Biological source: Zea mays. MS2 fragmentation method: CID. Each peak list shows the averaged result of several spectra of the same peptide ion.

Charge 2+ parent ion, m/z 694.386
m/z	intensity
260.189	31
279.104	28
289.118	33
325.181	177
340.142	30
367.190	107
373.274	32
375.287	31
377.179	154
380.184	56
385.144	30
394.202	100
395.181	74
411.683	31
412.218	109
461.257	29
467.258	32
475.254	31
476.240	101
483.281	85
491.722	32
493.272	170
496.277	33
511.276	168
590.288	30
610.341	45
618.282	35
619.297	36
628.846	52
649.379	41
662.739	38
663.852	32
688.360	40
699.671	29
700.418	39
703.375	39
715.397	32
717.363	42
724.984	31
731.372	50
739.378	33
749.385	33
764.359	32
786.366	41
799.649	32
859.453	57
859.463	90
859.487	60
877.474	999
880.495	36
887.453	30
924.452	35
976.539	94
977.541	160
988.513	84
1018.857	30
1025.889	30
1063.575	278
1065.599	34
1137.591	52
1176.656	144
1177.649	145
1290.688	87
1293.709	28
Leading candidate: PNLSVPMFELLK (0.99)
Theoretical neutral mass: 1386.7581 Da
Fragment ions:
260.189	31	y2
279.104	28	?
289.118	33	?
325.181	177	b3
340.142	30	?
367.190	107	?
373.274	32	y3
375.287	31	?
377.179	154	?
380.184	56	?
385.144	30	?
394.202	100	b4-H2O
395.181	74	b4-NH3
411.683	31	?
412.218	109	b4
461.257	29	?
467.258	32	?
475.254	31	?
476.240	101	?
483.281	85	a5
491.722	32	?
493.272	170	b5-H2O
496.277	33	?
511.276	168	b5
590.288	30	?
610.341	45	?
618.282	35	internal PMFEL
619.297	36	?
628.846	52	?
649.379	41	y5
662.739	38	?
663.852	32	?
688.360	40	?
699.671	29	?
700.418	39	?
703.375	39	?
715.397	32	?
717.363	42	?
724.984	31	?
731.372	50	internal PMFELL
739.378	33	b7
749.385	33	?
764.359	32	?
786.366	41	?
799.649	32	?
859.453	57	?
859.463	90	y7-H2O
859.487	60	?
877.474	999	y7
880.495	36	?
887.453	30	?
924.452	35	?
976.539	94	y8
977.541	160	?
988.513	84	?
1018.857	30	?
1025.889	30	?
1063.575	278	y9
1065.599	34	?
1137.591	52	?
1176.656	144	y10
1177.649	145	y10 M+1
1290.688	87	y11
1293.709	28	?